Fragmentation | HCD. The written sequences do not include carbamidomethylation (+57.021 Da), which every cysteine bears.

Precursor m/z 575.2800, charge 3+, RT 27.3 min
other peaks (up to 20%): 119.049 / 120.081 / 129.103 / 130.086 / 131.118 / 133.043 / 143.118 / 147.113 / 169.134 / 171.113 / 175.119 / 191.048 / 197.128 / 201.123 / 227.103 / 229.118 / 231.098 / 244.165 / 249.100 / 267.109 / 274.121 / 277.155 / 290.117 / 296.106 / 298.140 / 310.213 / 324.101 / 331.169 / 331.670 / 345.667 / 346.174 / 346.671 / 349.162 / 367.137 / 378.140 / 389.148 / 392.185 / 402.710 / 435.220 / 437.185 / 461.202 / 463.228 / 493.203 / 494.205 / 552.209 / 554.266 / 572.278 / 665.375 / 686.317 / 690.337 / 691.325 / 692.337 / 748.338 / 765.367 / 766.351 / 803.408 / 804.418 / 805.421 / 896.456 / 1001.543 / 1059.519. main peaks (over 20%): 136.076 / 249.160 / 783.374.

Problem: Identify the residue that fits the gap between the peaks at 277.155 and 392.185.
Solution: Observed 115.030, residue mass 115.027, matched to aspartate (D).

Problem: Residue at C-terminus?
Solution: The residue is lysine (K).

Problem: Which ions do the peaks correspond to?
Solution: 147.113 (y1 +K); 435.220 (y4 +SNS); 572.278 (y5 +H); 686.317 (y6 +N); 783.374 (y7 +P); 896.456 (y8 +I); 1059.519 (y9 +Y); 277.155 (b2 +YL); 392.185 (b3 +D); 129.103 (y1-H2O); 130.086 (y1-NH3); 554.266 (y5-H2O); 765.367 (y7-H2O); 766.351 (y7-NH3); 249.160 (a2); 201.123 (internal LD-CO); 229.118 (internal LD); 274.121 (internal LC); 296.106 (internal CY-CO); 324.101 (internal CY); 349.162 (internal PNH); 389.148 (internal DLC); 437.185 (internal LCY); 552.209 (internal DLCY); 133.043 (imm C(cam)); 136.076 (imm Y)

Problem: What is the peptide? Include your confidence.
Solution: YLDLCYIPNHSNSK, 0.90

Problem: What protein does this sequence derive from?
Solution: Microtubule-associated protein 1B (MAP1B, P46821), residues 2357 to 2370.

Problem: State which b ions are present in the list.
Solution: b2 and b3.

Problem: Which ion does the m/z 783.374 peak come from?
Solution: The ion y7 gives the peak at m/z 783.374; it corresponds to the last 7 residues (PNHSNSK), charge 1+.

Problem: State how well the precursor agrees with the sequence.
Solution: m/z calculated: 575.2751. Resulting error: +8.5 ppm.